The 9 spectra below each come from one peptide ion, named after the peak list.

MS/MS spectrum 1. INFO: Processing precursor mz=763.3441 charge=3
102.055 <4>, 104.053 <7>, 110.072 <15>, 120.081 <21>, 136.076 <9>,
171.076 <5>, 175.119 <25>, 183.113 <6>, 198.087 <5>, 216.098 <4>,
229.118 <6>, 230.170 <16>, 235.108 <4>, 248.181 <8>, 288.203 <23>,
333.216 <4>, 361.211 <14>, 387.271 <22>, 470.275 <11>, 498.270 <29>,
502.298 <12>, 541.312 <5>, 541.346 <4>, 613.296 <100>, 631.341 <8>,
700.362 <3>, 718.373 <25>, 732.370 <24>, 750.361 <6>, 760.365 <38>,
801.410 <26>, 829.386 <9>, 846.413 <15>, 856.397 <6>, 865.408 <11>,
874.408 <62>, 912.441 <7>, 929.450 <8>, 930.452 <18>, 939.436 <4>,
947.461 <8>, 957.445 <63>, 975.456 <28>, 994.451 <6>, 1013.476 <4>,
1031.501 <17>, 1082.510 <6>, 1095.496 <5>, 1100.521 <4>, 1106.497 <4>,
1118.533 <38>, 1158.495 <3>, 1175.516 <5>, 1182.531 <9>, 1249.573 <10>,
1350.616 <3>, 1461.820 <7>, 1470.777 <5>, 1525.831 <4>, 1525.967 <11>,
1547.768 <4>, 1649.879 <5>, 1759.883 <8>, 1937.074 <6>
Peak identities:
613.296  b3
957.445  b6-H2O
874.408  b5
1118.533  y10-CH4SO
760.365  b4
498.270  b2
975.456  b6
801.410  y7-CH4SO
175.119  y1
718.373  y6
732.370  a4
288.203  y2
387.271  y3
120.081  imm F
930.452  y8-CH4SO
1031.501  y9-CH4SO
230.170  whole tag
110.072  imm H
846.413  a5
361.211  b1
502.298  y4
865.408  y7
470.275  a2
1249.573  y11-CH4SO
1182.531  y10
947.461  a6
631.341  y5
104.053  imm M
994.451  y8
856.397  b5-H2O
198.087  NT-H2O internal
1175.516  b8-H2O
1095.496  y9
1106.497  b7
102.055  imm E
216.098  NT internal
333.216  a1
1350.616  y12-CH4SO
700.362  y6-H2O
Peptide: (+229.16)-MHDFNTMSTEM(+15.99)SEDVIR (secure, 99%)
Error: -0.8 ppm
Species: Staphylococcus aureus

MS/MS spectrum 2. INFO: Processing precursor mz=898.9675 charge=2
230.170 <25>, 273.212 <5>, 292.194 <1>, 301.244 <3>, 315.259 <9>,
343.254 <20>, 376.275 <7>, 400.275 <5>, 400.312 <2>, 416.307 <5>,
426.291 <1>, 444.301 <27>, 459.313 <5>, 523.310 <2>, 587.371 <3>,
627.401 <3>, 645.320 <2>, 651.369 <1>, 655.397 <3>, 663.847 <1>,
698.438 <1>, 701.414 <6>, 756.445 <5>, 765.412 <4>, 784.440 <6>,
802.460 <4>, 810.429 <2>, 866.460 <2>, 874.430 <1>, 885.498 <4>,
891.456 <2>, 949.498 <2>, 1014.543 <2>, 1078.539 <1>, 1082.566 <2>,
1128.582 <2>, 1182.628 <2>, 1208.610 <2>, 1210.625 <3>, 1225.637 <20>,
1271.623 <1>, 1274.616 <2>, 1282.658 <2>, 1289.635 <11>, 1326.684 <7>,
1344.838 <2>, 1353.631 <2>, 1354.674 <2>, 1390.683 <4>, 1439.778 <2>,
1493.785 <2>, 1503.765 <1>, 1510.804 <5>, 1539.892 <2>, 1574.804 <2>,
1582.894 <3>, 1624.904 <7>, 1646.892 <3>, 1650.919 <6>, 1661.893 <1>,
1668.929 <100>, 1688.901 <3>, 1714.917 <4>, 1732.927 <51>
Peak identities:
444.301  b2
230.170  whole tag
343.254  b1
1289.635  y9-CH4SO
315.259  a1
376.275  y1
784.440  b5
701.414  y4-CH4SO
756.445  a5
459.313  y2-CH4SO
416.307  a2
802.460  y5-CH4SO
765.412  y4
1390.683  y10-CH4SO
627.401  a4
587.371  y3-CH4SO
1210.625  b9-CH4SO
655.397  b4
949.498  y6-CH4SO
866.460  y5
1082.566  b8-CH4SO
1274.616  b9
1353.631  y9
523.310  y2
1078.539  y7-CH4SO
651.369  y3
426.291  b2-H2O
Peptide: (+229.16)-LTPNEM(+15.99)TNQM(+15.99)K(+229.16) (secure, 99%)
Error: -0.5 ppm

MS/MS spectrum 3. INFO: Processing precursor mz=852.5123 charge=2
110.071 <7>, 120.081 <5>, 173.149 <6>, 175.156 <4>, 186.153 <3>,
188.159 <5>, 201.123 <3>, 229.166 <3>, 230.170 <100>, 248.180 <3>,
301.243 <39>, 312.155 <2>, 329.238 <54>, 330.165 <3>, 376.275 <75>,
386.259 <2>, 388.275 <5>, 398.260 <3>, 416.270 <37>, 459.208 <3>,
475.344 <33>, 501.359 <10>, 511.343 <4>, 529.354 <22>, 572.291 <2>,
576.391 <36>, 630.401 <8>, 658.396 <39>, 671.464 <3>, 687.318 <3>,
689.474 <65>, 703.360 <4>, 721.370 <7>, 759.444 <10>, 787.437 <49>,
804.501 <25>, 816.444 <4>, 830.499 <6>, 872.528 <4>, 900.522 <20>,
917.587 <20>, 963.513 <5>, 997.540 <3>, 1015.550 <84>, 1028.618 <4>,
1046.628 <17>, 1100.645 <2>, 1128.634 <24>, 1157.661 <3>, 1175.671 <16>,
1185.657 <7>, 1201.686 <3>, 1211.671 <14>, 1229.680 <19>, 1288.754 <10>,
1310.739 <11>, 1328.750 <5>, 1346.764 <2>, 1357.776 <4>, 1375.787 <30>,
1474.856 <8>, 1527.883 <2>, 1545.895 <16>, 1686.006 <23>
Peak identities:
230.170  whole tag
1015.550  b7
376.275  y1
689.474  y4
329.238  b1
787.437  b5
658.396  b4
301.243  a1
416.270  b2
576.391  y3
475.344  y2
1375.787  y10
804.501  y5
1128.634  b8
529.354  b3
900.522  b6
917.587  y6
1229.680  b9
1046.628  y7
1175.671  y8
1211.671  b9-H2O
1310.739  b10-H2O
501.359  a3
1288.754  y9
759.444  a5
630.401  a4
388.275  a2
1328.750  b10
511.343  b3-H2O
872.528  a6
1357.776  y10-H2O
1028.618  y7-H2O
997.540  b7-H2O
398.260  b2-H2O
330.165  SLE internal
459.208  SLEE internal
201.123  SL internal
1157.661  y8-H2O
671.464  y4-H2O
1201.686  a9
1100.645  a8
312.155  SLE-H2O internal
Peptide: (+229.16)-VSLEELDLTVK(+229.16) (secure, 99%)
Error: -1.3 ppm

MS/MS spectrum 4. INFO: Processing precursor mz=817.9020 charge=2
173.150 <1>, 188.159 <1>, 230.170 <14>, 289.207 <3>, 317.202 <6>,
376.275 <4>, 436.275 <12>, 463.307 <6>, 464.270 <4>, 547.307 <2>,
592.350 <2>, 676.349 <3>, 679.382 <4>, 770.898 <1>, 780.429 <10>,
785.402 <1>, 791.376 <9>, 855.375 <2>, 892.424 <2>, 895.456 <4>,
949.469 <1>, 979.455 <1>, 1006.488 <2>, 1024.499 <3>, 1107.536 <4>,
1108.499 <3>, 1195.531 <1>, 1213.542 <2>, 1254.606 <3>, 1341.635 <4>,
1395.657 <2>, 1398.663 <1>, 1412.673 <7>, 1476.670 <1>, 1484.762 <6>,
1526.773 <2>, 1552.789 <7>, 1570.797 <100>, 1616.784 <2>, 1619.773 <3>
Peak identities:
230.170  whole tag
436.275  a2
780.429  y5
791.376  b5-CH4SO
463.307  y2
317.202  b1
679.382  y4
464.270  b2
376.275  y1
1107.536  y8-CH4SO
895.456  y6
1254.606  y9-CH4SO
1024.499  y7
1108.499  b8-CH4SO
289.207  a1
676.349  b4-CH4SO
592.350  y3
1006.488  y7-H2O
855.375  b5
547.307  b3-CH4SO
892.424  b6-CH4SO
1195.531  b9-CH4SO
979.455  b7-CH4SO
Peptide: (+229.16)-SFM(+15.99)EDTSESK(+229.16) (secure, 99%)
Error: -1.0 ppm

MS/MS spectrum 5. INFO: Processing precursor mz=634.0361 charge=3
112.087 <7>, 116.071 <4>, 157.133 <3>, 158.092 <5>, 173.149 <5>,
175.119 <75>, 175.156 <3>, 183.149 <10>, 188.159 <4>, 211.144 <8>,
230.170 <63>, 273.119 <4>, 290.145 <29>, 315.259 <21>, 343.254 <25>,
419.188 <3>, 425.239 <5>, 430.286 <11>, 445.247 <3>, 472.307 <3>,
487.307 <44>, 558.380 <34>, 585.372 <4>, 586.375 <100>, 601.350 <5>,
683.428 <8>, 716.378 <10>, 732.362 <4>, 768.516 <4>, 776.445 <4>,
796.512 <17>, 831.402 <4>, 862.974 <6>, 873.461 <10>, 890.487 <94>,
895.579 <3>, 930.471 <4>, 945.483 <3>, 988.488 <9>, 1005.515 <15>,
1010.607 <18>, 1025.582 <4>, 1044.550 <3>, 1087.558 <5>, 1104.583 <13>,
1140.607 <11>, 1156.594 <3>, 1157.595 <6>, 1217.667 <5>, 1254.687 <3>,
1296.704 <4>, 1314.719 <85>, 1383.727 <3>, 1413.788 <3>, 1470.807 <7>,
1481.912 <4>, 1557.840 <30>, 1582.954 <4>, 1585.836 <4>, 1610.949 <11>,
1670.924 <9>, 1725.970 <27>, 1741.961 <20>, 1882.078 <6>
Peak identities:
586.375  b4
890.487  y5
1314.719  y9
175.119  y1
230.170  whole tag
487.307  b3
558.380  a4
1557.840  y12
290.145  y2
1725.970  b12
343.254  b1
315.259  a1
1010.607  b8
796.512  b6
1005.515  y6
1104.583  y7
1610.949  b11
430.286  b2
873.461  y5-NH3
183.149  PI-CO internal
716.378  DNK(+229.16)E internal
988.488  y6-NH3
683.428  b5
211.144  PI internal
112.087  imm R-NH3
1470.807  y11
425.239  PIVD internal
158.092  y1-NH3
1217.667  y8
601.350  NK(+229.16)E internal
1087.558  y7-NH3
776.445  y4
1296.704  y9-H2O
1582.954  a11
768.516  a6
1481.912  b10
273.119  y2-NH3
1413.788  y10
895.579  b7
472.307  NK(+229.16) internal
419.188  y3
Peptide: (+229.16)-ISGVPIVDNK(+229.16)EDR (secure, 99%)
Error: +1.8 ppm
Species: Staphylococcus aureus

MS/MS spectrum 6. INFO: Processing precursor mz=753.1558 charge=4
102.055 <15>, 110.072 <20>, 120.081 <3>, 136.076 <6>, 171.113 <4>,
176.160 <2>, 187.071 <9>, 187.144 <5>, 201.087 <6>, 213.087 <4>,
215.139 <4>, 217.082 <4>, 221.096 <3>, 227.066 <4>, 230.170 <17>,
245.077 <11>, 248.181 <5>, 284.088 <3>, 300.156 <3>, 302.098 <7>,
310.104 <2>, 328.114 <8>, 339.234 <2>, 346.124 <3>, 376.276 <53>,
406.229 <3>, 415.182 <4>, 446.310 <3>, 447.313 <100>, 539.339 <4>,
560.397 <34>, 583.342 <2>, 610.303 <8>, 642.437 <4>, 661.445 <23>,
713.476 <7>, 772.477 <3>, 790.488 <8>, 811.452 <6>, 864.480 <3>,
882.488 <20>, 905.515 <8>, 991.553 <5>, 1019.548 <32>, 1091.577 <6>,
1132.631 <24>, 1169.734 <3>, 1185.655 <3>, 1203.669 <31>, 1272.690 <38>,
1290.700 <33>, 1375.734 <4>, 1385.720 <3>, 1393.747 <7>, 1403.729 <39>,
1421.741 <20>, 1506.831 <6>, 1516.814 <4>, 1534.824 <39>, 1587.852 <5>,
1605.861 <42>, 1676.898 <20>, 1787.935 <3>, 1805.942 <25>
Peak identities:
447.313  y2
376.276  y1
1605.861  b13
1403.729  b11-H2O
1534.824  b12
1272.690  b10-H2O
560.397  y3
1290.700  b10
1019.548  b7
1203.669  b9
1805.942  b15
1132.631  b8
661.445  y4
882.488  b6
110.072  imm H
1676.898  b14
1421.741  b11
230.170  whole tag
102.055  imm E
245.077  ED internal
187.071  GE internal
790.488  y5
328.114  DET-H2O internal
905.515  y6
302.098  GED internal
1393.747  a11
1091.577  y8
811.452  b5
1506.831  a12
201.087  AE internal
991.553  a7
1587.852  b13-H2O
187.144  TL-CO internal
415.182  LGED internal
1516.814  b12-H2O
217.082  ED-CO internal
171.113  VA internal
215.139  TL internal
227.066  ED-H2O internal
772.477  y5-H2O
1787.935  b15-H2O
300.156  EVA internal
346.124  DET internal
1185.655  b9-H2O
284.088  GED-H2O internal
864.480  b6-H2O
406.229  b5++
583.342  b3
Peptide: (+229.16)-H(+15.99)SIEVAHLASMLAAELGEDETLAK(+229.16) (secure, 99%)
Error: +1.5 ppm
Species: Staphylococcus aureus

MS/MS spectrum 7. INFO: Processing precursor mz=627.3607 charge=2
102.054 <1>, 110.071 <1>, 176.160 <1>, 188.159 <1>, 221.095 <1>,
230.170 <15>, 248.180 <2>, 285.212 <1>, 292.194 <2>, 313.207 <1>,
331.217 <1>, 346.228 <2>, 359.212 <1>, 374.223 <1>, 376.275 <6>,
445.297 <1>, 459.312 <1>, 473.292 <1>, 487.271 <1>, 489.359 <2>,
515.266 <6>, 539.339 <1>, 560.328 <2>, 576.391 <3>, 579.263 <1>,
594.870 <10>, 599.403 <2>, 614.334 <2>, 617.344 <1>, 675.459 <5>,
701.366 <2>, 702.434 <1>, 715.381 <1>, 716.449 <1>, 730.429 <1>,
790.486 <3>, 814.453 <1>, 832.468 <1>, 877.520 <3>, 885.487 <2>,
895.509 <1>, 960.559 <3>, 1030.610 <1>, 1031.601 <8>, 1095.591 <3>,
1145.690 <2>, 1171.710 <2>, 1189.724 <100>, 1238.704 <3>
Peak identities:
230.170  whole tag
376.275  y1
515.266  b3-CH4SO
675.459  y4
576.391  y3
790.486  y5
877.520  y6
701.366  b5-CH4SO
489.359  y2
614.334  b4-CH4SO
814.453  b6-CH4SO
579.263  b3
Peptide: (+229.16)-M(+15.99)SDVSLK(+229.16) (probable, 90%)
Error: -2.7 ppm
Species: Staphylococcus aureus

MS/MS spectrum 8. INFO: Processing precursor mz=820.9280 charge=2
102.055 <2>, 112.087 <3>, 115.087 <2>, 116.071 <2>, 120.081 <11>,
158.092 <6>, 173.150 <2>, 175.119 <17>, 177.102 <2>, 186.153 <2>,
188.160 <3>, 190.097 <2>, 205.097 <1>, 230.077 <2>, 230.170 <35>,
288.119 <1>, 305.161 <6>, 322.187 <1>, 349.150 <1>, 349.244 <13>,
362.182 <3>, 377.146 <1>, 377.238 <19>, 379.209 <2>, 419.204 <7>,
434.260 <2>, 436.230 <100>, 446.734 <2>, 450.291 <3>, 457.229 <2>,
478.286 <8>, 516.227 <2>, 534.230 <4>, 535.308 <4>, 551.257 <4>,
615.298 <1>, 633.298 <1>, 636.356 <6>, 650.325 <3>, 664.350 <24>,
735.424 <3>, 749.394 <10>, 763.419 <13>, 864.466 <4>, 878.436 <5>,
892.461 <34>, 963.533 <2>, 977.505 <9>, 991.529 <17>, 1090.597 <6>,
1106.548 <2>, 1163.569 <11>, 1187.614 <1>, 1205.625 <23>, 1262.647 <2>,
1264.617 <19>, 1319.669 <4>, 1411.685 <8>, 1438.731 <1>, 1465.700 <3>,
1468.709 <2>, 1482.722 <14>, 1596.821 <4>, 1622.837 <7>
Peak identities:
436.230  y4
230.170  whole tag
892.461  b6
664.350  b4
1205.625  b9
1264.617  y12
377.238  b1
175.119  y1
991.529  b7
763.419  b5
349.244  a1
1163.569  y11
120.081  imm F
749.394  y7
977.505  y9
478.286  b2
419.204  y4-NH3
1090.597  b8
636.356  a4
305.161  y2-NH3
158.092  y1-NH3
878.436  y8
534.230  y5-NH3
535.308  b3
551.257  y5
864.466  a6
1319.669  b11
450.291  a2
650.325  y6
735.424  a5
362.182  y3-NH3
112.087  imm R-NH3
963.533  a7
1106.548  y10
457.229  EVEV internal
102.055  imm E
230.077  DGG internal
1262.647  b10
379.209  y3
177.102  GF-CO internal
1187.614  b9-H2O
288.119  TGE internal
633.298  y6-NH3
322.187  y2
205.097  GF internal
377.146  DGGF internal
Peptide: (+229.16)-FTGEVEVVDGGFR (secure, 99%)
Error: +0.3 ppm

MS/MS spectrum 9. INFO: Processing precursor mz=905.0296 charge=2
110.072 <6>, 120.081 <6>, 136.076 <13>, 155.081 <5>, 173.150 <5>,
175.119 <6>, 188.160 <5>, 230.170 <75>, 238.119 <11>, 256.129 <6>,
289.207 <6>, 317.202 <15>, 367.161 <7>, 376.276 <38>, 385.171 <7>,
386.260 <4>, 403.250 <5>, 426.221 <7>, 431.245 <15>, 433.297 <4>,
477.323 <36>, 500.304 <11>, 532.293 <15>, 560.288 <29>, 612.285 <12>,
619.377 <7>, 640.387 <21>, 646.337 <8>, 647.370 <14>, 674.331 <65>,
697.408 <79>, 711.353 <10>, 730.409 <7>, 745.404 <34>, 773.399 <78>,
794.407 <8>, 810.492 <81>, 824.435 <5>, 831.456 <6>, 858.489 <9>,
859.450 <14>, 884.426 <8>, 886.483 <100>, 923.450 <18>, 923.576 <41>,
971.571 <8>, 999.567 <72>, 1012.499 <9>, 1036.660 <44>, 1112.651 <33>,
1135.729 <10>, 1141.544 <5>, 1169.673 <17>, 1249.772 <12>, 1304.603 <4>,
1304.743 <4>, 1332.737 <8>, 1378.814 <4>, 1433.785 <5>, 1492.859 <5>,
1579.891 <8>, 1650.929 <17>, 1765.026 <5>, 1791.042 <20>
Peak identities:
886.483  b6
810.492  y5
697.408  y4
773.399  b5
230.170  whole tag
999.567  b7
674.331  b4
1036.660  y7
923.576  y6
376.276  y1
477.323  y2
745.404  a5
1112.651  b8
560.288  b3
640.387  y3
1169.673  b9
317.202  b1
532.293  a3
431.245  b2
136.076  imm Y
1249.772  y9
1135.729  y8
858.489  a6
971.571  a7
646.337  a4
1332.737  b10
289.207  a1
1492.859  y11
403.250  a2
1433.785  b11
1378.814  y10
1304.743  a10
Peptide: (+229.16)-SNENVLILGYTK(+229.16) (secure, 99%)
Error: -0.2 ppm
Species: Staphylococcus aureus

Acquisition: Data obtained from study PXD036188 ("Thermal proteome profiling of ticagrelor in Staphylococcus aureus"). The biological source of the sample is Staphylococcus aureus. Protease: trypsin. These spectra were measured on Q Exactive.